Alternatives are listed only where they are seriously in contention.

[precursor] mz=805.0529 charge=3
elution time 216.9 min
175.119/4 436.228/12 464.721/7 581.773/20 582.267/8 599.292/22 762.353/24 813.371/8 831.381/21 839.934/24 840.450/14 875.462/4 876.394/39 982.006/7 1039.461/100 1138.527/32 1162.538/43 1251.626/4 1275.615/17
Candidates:
* KDAQSDVSPYALVYNYYFNR (very high)
Chemical formula: C111H157N27O34 | Share of listed intensity explained: 87% | Backbone bonds with an ion: 10 of 19 | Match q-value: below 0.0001 | From protein: LPS-assembly protein LptD (lptD, A5VXJ8) | Organism: Pseudomonas putida | Measured neutral mass: 2412.137 Da
Ion assignments:
y1+	175.119
y3+	436.228
b9++	464.721
b11++	581.773
y4-NH3+	582.267
y4+	599.292
y5+	762.353
b8-H2O+	813.371
b8+	831.381
y6+	876.394
y7+	1039.461
y8+	1138.527
b11+	1162.538
b12+	1275.615

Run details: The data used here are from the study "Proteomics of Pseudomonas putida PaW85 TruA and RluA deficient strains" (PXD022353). Organism(s): Pseudomonas putida KT2440. Sample details: strain: PaW85 (KT2440 isogenic); material: whole cells; genotype: wild type; medium: M9 glucose + casamino acids; time: mid-log phase. The proteins had been digested by trypsin. Spectra from LTQ Orbitrap XL.